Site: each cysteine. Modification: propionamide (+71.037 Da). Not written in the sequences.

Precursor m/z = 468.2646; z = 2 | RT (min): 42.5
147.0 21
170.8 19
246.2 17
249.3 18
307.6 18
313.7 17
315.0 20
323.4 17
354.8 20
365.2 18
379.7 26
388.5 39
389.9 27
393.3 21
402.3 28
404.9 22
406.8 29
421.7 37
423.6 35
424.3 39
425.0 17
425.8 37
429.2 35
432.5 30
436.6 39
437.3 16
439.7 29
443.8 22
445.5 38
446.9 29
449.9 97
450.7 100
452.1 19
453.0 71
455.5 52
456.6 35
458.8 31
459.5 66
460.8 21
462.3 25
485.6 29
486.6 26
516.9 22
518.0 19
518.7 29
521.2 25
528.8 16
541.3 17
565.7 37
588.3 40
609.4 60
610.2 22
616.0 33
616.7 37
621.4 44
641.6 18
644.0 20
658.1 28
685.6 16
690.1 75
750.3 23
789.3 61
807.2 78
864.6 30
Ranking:
1) AGGEYLVVK, probability 0.98
Modified residues: none
Elemental formula: C43H70N10O13
Calculated mass: 934.5124 Da
Matched intensity: 21%
Cleavages seen: 6 of 8
Taxon: Desulfovibrio falkowii
Order not shown by the fragments: Y5-V7
Assignments:
  147.0 y1
  246.2 y2
  315.0 b4
  459.5 p-18^2
  621.4 y5
  690.1 b7
  750.3 y6
  789.3 b8
  807.2 y7
  864.6 y8

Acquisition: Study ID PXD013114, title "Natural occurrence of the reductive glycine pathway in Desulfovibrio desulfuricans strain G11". Organism of origin: Desulfovibrio falkowii. Tests whether Desulfovibrio desulfuricans strain G11 fixes CO2 through the reductive glycine pathway. Label-free proteomes of cells grown autotrophically (H2/CO2/sulphate) were compared with cells grown heterotrophically with added acetate (acetate/H2/CO2/sulphate), in biological replicates; only two heterotrophic runs are in this set. The sample: strain: G11 (DSM 7057); material: cells; medium: heterotrophic (acetate/H2/CO2/sulphate); time: late exponential phase. Digested with trypsin. Run on LTQ Orbitrap, fragmented with CID. MS2 resolution: low (0.5 m/z tolerance).